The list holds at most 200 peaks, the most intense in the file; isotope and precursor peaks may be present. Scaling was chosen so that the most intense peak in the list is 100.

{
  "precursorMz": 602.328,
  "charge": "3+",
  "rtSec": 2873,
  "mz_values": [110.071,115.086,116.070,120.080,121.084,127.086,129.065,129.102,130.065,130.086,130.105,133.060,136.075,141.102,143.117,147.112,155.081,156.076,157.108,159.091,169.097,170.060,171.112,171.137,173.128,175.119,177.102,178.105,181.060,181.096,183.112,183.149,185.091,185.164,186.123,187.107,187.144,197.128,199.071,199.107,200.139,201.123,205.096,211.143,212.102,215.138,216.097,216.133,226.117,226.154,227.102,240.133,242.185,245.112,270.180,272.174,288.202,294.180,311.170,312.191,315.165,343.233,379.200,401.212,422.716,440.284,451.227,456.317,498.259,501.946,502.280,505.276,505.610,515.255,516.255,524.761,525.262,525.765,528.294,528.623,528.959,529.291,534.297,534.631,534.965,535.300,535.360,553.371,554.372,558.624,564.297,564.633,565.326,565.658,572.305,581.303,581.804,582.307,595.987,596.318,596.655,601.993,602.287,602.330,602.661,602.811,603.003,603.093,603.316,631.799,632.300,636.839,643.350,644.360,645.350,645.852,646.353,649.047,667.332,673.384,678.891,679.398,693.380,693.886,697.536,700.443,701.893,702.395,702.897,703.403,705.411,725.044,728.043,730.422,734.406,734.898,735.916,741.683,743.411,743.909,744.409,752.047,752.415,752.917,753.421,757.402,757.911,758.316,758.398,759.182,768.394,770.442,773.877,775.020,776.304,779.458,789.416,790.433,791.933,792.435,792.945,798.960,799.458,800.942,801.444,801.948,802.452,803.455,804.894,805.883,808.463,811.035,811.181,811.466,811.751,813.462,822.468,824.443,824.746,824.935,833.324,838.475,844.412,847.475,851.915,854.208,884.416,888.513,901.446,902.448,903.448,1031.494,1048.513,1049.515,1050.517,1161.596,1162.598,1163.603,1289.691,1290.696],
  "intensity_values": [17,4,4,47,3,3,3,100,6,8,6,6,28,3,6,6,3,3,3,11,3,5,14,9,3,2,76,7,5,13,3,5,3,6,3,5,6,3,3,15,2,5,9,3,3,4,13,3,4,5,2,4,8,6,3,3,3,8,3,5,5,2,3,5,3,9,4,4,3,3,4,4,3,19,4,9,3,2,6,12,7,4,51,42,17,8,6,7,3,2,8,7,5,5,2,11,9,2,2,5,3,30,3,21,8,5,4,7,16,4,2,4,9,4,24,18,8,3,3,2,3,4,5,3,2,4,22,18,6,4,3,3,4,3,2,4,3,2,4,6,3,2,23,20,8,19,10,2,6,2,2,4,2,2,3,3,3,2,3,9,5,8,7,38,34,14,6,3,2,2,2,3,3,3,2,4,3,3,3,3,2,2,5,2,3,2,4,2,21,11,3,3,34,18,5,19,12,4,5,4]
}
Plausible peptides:
#1 GFPTIKIFGSNKNRPE	confident, 99%
Modified residues: none
Molecular formula: C82H129N23O23
Calculated mass: 1803.9632 Da
Protein match: Protein disulfide-isomerase A6 (PDIA6, Q15084)
Protein's organism: Homo sapiens
Stretches of unproven order: G1-F2, P15-E16
Ions assigned: 120.080 = Imm-F, 121.084 = Imm-F M+1, 171.112 = internal-PT-CO, 177.102 = a2, 178.105 = a2 M+1, 181.096 = internal-PT-H2O, 187.144 = internal-TI-CO, 197.128 = internal-TI-H2O, 199.107 = internal-PT, 205.096 = b2, 215.138 = internal-TI, 227.102 = y2-H2O, 242.185 = internal-IK, 245.112 = y2, 294.180 = internal-PTI-H2O, 312.191 = internal-PTI, 343.233 = internal-TIK, 379.200 = y6++, 401.212 = y3, 422.716 = y7++, 440.284 = internal-PTIK, 451.227 = y8++, 456.317 = internal-TIKI, 501.946 = y13+++, 502.280 = y13+++ M+1, 515.255 = y4, 516.255 = y4 M+1, 524.761 = y9++, 525.262 = y9++ M+1, 525.765 = y9++ M+2, 534.297 = y14+++, 534.631 = y14+++ M+1, 534.965 = y14+++ M+2, 535.300 = y14+++ M+3, 553.371 = internal-PTIKI, 554.372 = internal-PTIKI M+1, 581.303 = y10++, 581.804 = y10++ M+1, 582.307 = y10++ M+2, 596.318 = precursor-H2O+++, 596.655 = precursor-H2O+++ M+1, 602.330 = precursor+++, 602.661 = precursor+++ M+1, 636.839 = y11-NH3++, 643.350 = y5, 645.350 = y11++, 645.852 = y11++ M+1, 646.353 = y11++ M+2, 693.380 = y12-NH3++, 693.886 = y12-NH3++ M+1, 701.893 = y12++, 702.395 = y12++ M+1, 702.897 = y12++ M+2, 703.403 = y12++ M+3, 743.411 = y13-H2O++, 743.909 = y13-NH3++, 744.409 = y13-NH3++ M+1, 752.415 = y13++, 752.917 = y13++ M+1, 753.421 = y13++ M+2, 791.933 = y14-H2O++, 792.435 = y14-NH3++, 800.942 = y14++, 801.444 = y14++ M+1, 801.948 = y14++ M+2, 802.452 = y14++ M+3, 884.416 = y8-NH3, 901.446 = y8, 902.448 = y8 M+1, 903.448 = y8 M+2, 1031.494 = y9-NH3, 1048.513 = y9, 1049.515 = y9 M+1, 1050.517 = y9 M+2, 1161.596 = y10, 1162.598 = y10 M+1, 1163.603 = y10 M+2, 1289.691 = y11, 1290.696 = y11 M+1

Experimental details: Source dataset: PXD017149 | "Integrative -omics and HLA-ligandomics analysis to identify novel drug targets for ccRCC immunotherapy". Sampled organism(s): Homo sapiens. Conditions of this sample: material: tumor tissue; clinical group: clear cell renal cell carcinoma; extract: HLA class II peptides (Tü39 and L243 immunoprecipitation). Undigested sample; no protease applied. Tandem mass spectra were obtained on LTQ Orbitrap by means of HCD fragmentation.